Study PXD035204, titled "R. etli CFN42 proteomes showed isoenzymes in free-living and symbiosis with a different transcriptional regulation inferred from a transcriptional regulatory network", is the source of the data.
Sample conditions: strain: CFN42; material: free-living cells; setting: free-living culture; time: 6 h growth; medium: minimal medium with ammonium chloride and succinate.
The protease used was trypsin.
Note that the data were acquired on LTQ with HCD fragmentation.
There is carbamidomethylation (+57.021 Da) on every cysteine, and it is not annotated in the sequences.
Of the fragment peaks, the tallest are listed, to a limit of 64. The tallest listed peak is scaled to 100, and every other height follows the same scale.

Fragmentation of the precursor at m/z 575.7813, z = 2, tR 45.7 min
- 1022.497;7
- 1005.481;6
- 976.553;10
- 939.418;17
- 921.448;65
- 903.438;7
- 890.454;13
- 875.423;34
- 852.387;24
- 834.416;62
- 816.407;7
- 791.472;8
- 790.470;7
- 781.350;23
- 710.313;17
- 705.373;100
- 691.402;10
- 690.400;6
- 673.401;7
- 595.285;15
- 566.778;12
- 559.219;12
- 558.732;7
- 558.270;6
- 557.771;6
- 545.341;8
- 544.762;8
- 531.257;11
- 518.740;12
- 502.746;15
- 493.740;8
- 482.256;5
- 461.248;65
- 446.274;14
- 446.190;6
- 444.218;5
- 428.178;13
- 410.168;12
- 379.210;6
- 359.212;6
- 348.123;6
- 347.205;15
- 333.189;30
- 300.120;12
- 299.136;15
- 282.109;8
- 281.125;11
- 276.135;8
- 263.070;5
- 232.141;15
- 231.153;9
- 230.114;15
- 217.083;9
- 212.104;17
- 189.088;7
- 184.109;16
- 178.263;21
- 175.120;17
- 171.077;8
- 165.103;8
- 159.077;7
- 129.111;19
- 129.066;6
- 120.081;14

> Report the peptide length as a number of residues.
It has 11 residues.

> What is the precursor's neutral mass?
1149.548 Da, i.e. (m/z − 1.00728) × 2.

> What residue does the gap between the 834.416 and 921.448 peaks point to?
The spacing of 87.032 matches serine (S), whose residue mass is 87.032.

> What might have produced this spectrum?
{"AGTSEMIQTGR": "99%"}

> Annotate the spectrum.
129.07: b2+ | 159.08: int GT | 171.08: int TS-H2O | 175.12: y1+ | 189.09: int TS | 212.10: b3-H2O+ | 217.08: int SE | 230.11: b3+ | 232.14: y2+ | 299.14: b4-H2O+ | 333.19: y3+ | 348.12: int SEM | 428.18: b5-H2O+ | 444.22: y4-NH3+ | 446.19: b5+ | 461.25: y4+ | 502.75: y9-H2O++ | 531.26: y10-H2O++ | 559.22: b6-H2O+ | 566.78: precursor-H2O++ | 705.37: y6+ | 816.41: y7-H2O+ | 834.42: y7+ | 903.44: y8-H2O+ | 921.45: y8+ | 1022.50: y9+
Probable second peptide in the scan: M[Oxidation]DGCQVVATR (2+), giving 263.07: b2+ | 347.21: y3+ | 446.27: y4+ | 545.34: y5+ | 673.40: y6+ | 890.45: y8+ | 1005.48: y9+